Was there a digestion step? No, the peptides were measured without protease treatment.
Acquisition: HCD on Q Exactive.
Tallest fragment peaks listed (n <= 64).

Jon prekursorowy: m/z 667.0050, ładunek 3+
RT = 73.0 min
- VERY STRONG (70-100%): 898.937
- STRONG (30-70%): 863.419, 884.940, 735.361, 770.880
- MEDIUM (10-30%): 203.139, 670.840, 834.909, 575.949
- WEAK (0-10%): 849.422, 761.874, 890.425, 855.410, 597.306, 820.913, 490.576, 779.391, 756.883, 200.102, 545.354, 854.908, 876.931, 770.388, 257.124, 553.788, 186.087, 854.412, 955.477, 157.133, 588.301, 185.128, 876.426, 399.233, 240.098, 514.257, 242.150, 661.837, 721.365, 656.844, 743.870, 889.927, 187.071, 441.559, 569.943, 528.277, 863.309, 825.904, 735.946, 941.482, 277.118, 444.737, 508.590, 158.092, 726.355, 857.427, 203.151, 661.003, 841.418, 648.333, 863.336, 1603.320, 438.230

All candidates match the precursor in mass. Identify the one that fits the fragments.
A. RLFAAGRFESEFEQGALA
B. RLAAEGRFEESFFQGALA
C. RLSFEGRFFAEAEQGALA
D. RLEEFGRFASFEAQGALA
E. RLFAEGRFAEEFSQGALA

RLEEFGRFASFEAQGALA, listed as D.

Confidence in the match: 99%
Peak identities:
| m/z | ion |
|---|---|
| 158.092 | QG-CO internal |
| 185.128 | y2-H2O |
| 186.087 | QG internal |
| 200.102 | AQ internal |
| 203.139 | y2 |
| 242.150 | GAL internal |
| 257.124 | AQG internal |
| 277.118 | EF internal |
| 399.233 | b3 |
| 444.737 | b7^2+ |
| 528.277 | b4 |
| 553.788 | b9^2+ |
| 588.301 | b10-H2O^2+ |
| 597.306 | b10^2+ |
| 661.003 | parent-H2O^3+ |
| 661.837 | b11-H2O^2+ |
| 670.840 | b11^2+ |
| 726.355 | b12-H2O^2+ |
| 735.361 | b12^2+ |
| 761.874 | b13-H2O^2+ |
| 770.880 | b13^2+ |
| 825.904 | b14-H2O^2+ |
| 834.909 | b14^2+ |
| 854.412 | b15-H2O^2+ |
| 854.908 | b15-NH3^2+ |
| 855.410 | b15-NH3^2+ 13C |
| 863.419 | b15^2+ |
| 889.927 | b16-H2O^2+ |
| 890.425 | b16-NH3^2+ |
| 898.937 | b16^2+ |
| 955.477 | b17^2+ |